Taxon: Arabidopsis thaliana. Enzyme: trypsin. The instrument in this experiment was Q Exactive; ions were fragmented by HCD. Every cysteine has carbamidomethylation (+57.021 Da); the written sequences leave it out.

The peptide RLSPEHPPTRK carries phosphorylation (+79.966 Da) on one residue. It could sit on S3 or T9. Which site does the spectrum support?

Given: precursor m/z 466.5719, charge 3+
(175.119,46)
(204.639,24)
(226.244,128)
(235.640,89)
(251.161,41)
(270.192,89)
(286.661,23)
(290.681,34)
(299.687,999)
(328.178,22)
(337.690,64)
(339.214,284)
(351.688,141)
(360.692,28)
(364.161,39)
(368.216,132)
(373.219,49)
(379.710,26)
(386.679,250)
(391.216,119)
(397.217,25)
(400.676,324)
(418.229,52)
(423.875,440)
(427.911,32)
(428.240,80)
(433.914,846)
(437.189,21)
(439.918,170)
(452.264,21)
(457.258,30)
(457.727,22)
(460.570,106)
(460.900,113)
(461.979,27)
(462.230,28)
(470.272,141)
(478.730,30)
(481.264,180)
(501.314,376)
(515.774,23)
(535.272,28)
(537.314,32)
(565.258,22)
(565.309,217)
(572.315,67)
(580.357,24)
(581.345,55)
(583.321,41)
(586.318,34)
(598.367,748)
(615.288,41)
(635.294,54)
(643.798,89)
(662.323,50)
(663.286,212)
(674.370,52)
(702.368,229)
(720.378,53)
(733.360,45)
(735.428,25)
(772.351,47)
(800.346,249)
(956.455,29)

Checked against y5++ at 299.687, y4 at 501.314 and y5 at 598.367: S3 fits, no fit for T9. Modified at S3: RLS[Phospho]PEHPPTRK.

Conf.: 0.99
Interpreted peaks: 251.16 y4++, 270.19 b2, 290.68 y5-H2O++, 299.69 y5++, 339.21 b3-H3PO4, 351.69 b6-H3PO4++, 364.16 int(PEH), 368.22 y6++, 400.68 b6++, 433.91 precursor-H3PO4+++, 437.19 b3, 452.26 int(PPTR), 460.57 precursor-H2O+++, 460.90 precursor-NH3+++, 481.26 y8++, 501.31 y4, 515.77 y9-H3PO4++, 565.31 b5-H3PO4, 572.32 y10-H3PO4++, 580.36 y5-H2O, 581.35 y5-NH3, 598.37 y5, 635.29 a5, 663.29 b5, 702.37 b6-H3PO4, 735.43 y6, 772.35 a6, 800.35 b6